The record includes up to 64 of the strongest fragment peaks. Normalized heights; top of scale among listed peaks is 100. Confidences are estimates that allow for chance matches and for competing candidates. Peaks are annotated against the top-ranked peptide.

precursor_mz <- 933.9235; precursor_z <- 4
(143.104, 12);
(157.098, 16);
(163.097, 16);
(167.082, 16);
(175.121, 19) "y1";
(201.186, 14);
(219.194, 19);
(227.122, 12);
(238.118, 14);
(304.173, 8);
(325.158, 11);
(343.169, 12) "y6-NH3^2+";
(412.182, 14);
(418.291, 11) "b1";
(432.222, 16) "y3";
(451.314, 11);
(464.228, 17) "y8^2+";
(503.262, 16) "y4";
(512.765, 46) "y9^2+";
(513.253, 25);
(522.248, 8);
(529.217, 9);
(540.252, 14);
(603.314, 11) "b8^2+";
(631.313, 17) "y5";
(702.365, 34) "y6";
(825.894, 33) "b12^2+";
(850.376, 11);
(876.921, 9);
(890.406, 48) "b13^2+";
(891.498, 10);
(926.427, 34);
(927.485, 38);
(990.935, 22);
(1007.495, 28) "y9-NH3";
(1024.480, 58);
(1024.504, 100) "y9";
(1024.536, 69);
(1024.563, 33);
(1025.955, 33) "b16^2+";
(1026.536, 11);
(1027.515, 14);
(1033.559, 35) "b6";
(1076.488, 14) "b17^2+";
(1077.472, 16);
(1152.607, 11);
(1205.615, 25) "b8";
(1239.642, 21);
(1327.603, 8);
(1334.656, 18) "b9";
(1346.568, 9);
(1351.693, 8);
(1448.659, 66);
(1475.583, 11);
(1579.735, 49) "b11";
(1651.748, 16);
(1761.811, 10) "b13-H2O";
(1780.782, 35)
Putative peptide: (itraq8)-IQTRDDGDENMAEAEATPSASSQPPQAQAQER
Confidence in the match: very high
Modified residues: an iTRAQ 8-plex tag on the N-terminus
Chemical formula: C143[13C]7H242N47[15N]O61S
Matched intensity: 45%
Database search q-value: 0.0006
Precursor neutral mass: 3731.665 Da
Order taken from the database: Q2-D6, G7-D8, N10-M11, A14-A16, P18-Q23, P25-Q26, Q30-E31

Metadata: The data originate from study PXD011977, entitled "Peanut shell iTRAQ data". The sample was sourced from Arachis hypogaea. Experimental condition: run type: fraction series; material: shell; extract: high-pH reversed-phase peptide fraction; itraq channels: mixed treatment conditions. Peptides were generated by digestion with trypsin. MS instrument: TripleTOF 5600.